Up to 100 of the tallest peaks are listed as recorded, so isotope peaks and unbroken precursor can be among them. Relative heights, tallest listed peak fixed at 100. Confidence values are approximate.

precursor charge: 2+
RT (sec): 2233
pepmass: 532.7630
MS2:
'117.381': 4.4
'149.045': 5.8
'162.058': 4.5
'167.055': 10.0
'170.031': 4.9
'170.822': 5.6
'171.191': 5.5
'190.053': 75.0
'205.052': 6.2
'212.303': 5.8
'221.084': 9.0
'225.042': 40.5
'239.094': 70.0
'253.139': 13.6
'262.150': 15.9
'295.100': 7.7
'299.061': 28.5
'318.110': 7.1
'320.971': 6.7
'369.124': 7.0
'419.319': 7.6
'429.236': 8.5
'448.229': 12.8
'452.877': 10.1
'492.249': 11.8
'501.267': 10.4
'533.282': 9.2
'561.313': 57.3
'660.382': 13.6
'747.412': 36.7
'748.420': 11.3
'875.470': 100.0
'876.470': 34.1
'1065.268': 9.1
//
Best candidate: [Acetyl]-M[Oxidation]QSVLWSR
Reliability: confident
Mods: acetylation on the N-terminus and oxidation on M1 | Calculated mass: 1063.5121 Da | Precursor error: -0.6 ppm | Share of listed intensity explained: 57% | Bond coverage: 6 of 7 | Protein: Mitochondrial fission regulator 1 (MTFR1, Q15390) | Residues: 20-27
Interpreted peaks:
ion	m/z
a1	162.058
b1	190.053
y2	262.150
b2	318.110
y7-H2O^2	429.236
y3	448.229
y4	561.313
y5	660.382
y6	747.412
y6 M+1	748.420
y7	875.470
y7 M+1	876.470

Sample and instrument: Biological source: Homo sapiens. Spectra were acquired by HCD fragmentation.